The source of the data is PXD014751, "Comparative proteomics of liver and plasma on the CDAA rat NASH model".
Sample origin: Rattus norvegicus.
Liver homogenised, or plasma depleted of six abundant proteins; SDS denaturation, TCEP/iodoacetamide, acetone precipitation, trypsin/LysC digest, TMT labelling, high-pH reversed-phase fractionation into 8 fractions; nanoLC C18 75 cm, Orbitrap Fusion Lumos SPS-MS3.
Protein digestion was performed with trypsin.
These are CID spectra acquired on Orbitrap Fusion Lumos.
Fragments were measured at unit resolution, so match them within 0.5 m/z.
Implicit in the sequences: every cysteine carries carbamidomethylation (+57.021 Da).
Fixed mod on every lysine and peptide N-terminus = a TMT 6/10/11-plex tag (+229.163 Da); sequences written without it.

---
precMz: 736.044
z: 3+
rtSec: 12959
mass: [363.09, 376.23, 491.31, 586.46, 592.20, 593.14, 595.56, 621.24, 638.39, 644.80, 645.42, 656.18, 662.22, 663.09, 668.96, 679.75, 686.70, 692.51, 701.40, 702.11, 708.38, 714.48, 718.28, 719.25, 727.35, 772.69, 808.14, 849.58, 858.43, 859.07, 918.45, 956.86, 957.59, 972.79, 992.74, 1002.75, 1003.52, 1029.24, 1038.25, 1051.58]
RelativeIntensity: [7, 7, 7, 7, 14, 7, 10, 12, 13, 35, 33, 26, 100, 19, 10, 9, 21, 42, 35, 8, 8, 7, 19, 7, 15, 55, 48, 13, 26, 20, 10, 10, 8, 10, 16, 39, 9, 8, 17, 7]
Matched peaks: 363.09: y3, 491.31: y4, 586.46: b9-H2O++, 592.20: y5, 593.14: y5 iso1, 595.56: b9++, 644.80: b10++, 662.22: b4, 692.51: b11-H2O++, 701.40: b11++, 772.69: b13++, 808.14: b14++, 849.58: b15-H2O++, 858.43: b15++, 918.45: y9, 1002.75: b17++, 1038.25: b18++
Proposed peptide: TEDSGLQTQVIAAATQCAL
Assignment confidence: probable, 90%
Modified residues: only the fixed ones
Theoretical neutral mass: 2205.1150 Da
Share of listed intensity explained: 61%
Backbone bonds with an ion: 10 of 18
Observed mass: 2205.110 Da
Stretches of unproven order: T1-S4, G5-Q9